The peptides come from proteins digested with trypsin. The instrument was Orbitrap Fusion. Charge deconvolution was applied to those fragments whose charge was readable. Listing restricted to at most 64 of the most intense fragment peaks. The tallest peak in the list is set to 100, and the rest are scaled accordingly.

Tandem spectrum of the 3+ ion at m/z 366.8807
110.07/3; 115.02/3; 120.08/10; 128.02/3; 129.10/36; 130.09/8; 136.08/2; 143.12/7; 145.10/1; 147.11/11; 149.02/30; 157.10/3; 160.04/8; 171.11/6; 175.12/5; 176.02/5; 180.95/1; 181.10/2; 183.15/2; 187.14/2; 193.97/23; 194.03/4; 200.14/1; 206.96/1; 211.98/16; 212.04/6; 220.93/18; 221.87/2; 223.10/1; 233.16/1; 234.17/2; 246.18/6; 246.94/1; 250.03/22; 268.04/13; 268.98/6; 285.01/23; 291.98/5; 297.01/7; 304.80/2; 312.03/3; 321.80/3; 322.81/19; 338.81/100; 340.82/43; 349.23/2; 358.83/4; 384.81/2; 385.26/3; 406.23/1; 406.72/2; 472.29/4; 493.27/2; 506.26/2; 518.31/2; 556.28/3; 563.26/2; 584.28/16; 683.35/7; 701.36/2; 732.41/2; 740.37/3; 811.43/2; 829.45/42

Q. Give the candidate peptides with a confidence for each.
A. LGVPSRNEVK - confident, 99%

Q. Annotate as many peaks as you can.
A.
mz,ion
147.11,y1
246.18,y2
732.41,y6
829.45,y7
493.27,y9++
171.11,b2
129.10,y1-H2O
130.09,y1-NH3
406.23,y7-H2O++
143.12,a2

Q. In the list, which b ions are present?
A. b2.